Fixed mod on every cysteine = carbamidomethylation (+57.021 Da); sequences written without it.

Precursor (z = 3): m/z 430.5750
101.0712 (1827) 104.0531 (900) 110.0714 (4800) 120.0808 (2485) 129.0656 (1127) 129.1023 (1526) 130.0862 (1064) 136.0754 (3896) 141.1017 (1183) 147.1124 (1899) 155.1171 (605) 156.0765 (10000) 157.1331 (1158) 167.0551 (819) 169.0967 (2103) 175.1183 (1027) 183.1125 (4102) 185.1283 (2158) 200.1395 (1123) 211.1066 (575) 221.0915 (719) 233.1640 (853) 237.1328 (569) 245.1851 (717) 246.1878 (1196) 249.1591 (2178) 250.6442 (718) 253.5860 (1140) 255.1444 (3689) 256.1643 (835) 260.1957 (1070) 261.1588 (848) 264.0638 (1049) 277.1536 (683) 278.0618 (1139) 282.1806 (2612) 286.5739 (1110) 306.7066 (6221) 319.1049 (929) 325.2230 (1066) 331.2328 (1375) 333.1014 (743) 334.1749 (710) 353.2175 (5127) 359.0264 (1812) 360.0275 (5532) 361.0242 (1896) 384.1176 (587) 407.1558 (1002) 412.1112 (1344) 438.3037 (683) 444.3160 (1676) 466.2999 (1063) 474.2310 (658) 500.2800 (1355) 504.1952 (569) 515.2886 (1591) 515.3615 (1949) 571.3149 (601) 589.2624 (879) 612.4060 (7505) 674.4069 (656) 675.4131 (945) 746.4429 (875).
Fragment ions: y1 +K (147.1124), y2 +I (260.1957), y3 +A (331.2328), y4 +L (444.3160), y6 +PA (612.4060), y6^2 (306.7066), b2 +LY (277.1536), b3 +G (334.1749), y1-18 (129.1023), y1-17 (130.0862), b6-18 (589.2624), a2 (249.1591), internal ALA (256.1643), internal PAL (282.1806), internal APAL (353.2175), internal YGAD (407.1558), internal PALAI (466.2999), imm(Y) (136.0754)
Suggested sequence: LYGADSAPALAIK (firm)
PTMs: none
Calculated mass: 1288.7027 Da
Precursor error: +0.4 ppm
Matched intensity: 36%
Cleavages seen: 7 of 12
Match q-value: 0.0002
Source protein: Photosystem I reaction center subunit III (AXG93_3661s1310, A0A176VMU7)
Organism: Marchantia polymorpha
Measured neutral mass: 1288.703 Da

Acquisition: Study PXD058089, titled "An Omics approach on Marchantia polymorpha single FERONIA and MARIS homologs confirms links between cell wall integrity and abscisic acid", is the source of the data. The sample was obtained from Marchantia polymorpha. The sample: run type: fraction series; material: thallus with rhizoids; pooled conditions: Tak-1, Tak-2, Mpfer-1, Mpmri-1; extract: strong cation exchange fractionation; fraction: SCX fraction 6. Proteins were proteolysed with trypsin. Instrument and fragmentation method: Q Exactive Plus, HCD.